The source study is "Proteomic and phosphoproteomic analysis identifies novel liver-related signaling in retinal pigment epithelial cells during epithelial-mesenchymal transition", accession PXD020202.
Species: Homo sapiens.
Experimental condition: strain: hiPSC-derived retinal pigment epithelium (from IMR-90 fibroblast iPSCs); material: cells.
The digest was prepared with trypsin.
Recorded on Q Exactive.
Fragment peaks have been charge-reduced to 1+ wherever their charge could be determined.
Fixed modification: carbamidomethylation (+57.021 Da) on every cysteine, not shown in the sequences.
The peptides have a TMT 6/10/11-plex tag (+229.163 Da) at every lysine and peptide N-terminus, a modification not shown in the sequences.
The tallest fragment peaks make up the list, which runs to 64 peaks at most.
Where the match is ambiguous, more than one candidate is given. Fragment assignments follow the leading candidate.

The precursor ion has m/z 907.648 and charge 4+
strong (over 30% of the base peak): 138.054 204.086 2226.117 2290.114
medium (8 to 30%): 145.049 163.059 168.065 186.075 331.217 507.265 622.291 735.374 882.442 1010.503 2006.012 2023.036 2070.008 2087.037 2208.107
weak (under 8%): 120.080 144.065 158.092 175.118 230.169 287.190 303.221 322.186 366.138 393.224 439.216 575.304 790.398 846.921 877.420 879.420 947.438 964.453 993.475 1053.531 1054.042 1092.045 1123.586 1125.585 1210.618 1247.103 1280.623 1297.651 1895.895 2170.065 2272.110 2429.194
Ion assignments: 120.08 -> F immonium, 138.05 -> ox HexNAc fragment, 144.07 -> ox HexNAc fragment, 158.09 -> y1-NH3, 168.07 -> ox HexNAc-2H2O, 175.12 -> y1, 186.08 -> ox HexNAc-H2O, 204.09 -> ox HexNAc, 230.17 -> intact tag, 303.22 -> a1, 322.19 -> y2, 331.22 -> b1, 366.14 -> ox HexHexNAc, 393.22 -> y3, 507.27 -> y4, 575.30 -> b3, 622.29 -> y5, 735.37 -> y6, 790.40 -> b5, 877.42 -> b6, 882.44 -> y7, 947.44 -> b7-NH3, 964.45 -> b7, 993.48 -> y8-NH3, 1010.50 -> y8, 1123.59 -> y9, 1210.62 -> y10, 1247.10 -> Y2++, 1280.62 -> y11-NH3, 1297.65 -> y11, 1895.90 -> b15-NH3, 2087.04 -> Y0, 2290.11 -> Y1
Best match: TPM(ox)TN(HexNAc2Hex7)SSIQFLDNAFR
Probability: 90%
Other candidates: none
PTMs: oxidation on M3 and an N-glycan of composition HexNAc2Hex7 on N5
Molecular formula: C146[13C]4H240N25[15N]O74S
Theoretical neutral mass: 3626.5641 Da
Cleavages seen: 13 of 15
Taxon: Homo sapiens
Measured neutral mass: 3626.563 Da